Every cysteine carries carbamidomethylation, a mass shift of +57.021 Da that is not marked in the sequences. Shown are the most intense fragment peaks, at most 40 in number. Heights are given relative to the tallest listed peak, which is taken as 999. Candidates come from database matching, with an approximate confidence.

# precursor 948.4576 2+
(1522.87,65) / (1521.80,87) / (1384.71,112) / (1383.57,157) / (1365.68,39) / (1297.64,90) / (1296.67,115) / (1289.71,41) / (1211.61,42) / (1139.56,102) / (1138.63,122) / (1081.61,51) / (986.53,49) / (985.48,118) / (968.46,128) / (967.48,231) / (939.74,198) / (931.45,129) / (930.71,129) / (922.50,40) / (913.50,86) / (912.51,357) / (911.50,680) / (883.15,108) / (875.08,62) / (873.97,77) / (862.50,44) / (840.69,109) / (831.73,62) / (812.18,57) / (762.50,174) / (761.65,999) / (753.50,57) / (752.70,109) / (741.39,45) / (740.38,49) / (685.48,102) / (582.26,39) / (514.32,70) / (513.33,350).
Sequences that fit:
#1 SEGTPQGTGGLPEGDPQRI (firm)
Error: -0.8 ppm
Share of listed intensity explained: 79%
Bond coverage: 10 of 18
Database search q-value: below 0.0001
Observed mass: 1894.901 Da
Identified fragments:
- y4, 513.33
- y4 M+1, 514.32
- b6-H2O, 582.26
- y6, 685.48
- b8-H2O, 740.38
- y15 2+, 761.65
- y16 2+, 812.18
- y17 2+, 840.69
- b18 2+, 883.15
- y8, 911.50
- y8 M+1, 912.51
- parent-H2O 2+, 939.74
- b11-H2O, 967.48
- b11, 985.48
- b11 M+1, 986.53
- y10, 1081.61
- y11, 1138.63
- y11 M+1, 1139.56
- b13, 1211.61
- y13, 1296.67
- y13 M+1, 1297.64
- b15-H2O, 1365.68
- b15, 1383.57
- b15 M+1, 1384.71
- y15, 1521.80
- y15 M+1, 1522.87

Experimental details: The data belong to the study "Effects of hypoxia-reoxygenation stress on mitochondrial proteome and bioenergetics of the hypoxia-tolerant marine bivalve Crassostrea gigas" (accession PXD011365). The specimen is from Magallana gigas. Experimental condition: material: gill mitochondria; extract: phosphoprotein-enriched mitochondrial proteins. For digestion, trypsin was used. For these spectra the fragmentation method was CID. Fragment tolerance: 0.5 m/z.